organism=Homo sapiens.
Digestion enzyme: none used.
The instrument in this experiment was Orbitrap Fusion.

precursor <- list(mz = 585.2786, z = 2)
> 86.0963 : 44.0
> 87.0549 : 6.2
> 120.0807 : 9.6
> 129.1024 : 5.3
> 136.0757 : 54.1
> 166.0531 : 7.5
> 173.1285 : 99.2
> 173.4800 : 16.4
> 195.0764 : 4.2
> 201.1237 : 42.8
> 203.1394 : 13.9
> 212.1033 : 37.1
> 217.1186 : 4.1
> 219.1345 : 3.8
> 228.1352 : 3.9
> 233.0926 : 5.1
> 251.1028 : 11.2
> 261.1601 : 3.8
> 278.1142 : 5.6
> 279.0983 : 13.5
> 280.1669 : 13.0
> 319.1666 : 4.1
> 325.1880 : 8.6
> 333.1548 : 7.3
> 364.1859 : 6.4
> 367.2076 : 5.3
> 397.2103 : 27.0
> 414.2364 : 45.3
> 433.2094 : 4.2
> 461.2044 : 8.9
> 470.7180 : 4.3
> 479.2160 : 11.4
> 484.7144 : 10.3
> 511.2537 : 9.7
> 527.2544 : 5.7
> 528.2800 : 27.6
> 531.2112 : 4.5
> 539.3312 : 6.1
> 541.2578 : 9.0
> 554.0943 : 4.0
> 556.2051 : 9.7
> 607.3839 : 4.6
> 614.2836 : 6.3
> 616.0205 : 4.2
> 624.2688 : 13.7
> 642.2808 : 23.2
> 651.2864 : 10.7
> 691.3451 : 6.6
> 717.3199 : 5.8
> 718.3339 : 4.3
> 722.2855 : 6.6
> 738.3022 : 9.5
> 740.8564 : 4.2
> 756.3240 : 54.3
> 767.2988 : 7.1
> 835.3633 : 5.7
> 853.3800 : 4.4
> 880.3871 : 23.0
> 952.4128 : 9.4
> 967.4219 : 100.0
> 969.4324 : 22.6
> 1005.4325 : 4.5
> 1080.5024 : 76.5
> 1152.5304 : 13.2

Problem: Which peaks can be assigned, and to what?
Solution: 203.1394 -> y2 +LA | 414.2364 -> y4 +PN | 528.2800 -> y5 +N | 691.3451 -> y6 +Y | 969.4324 -> y8 +YD | 201.1237 -> b2 +SL | 364.1859 -> b3 +Y | 479.2160 -> b4 +D | 642.2808 -> b5 +Y | 756.3240 -> b6 +N | 853.3800 -> b7 +P | 967.4219 -> b8 +N | 1080.5024 -> b9 +L | 397.2103 -> y4-NH3 | 511.2537 -> y5-NH3 | 952.4128 -> y8-NH3 | 461.2044 -> b4-H2O | 624.2688 -> b5-H2O | 835.3633 -> b7-H2O | 173.1285 -> a2 | 614.2836 -> a5 | 212.1033 -> int. NP | 228.1352 -> int. NL | 251.1028 -> int. YD-CO | 278.1142 -> int. YN | 279.0983 -> int. YD | 325.1880 -> int. PNL | 556.2051 -> int. YDYN | 86.0963 -> imm. L/I | 87.0549 -> imm. N | 136.0757 -> imm. Y

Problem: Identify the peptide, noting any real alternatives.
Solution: SLYDYNPNLA [99%]

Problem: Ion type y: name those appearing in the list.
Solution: y2, y4, y5, y6 and y8.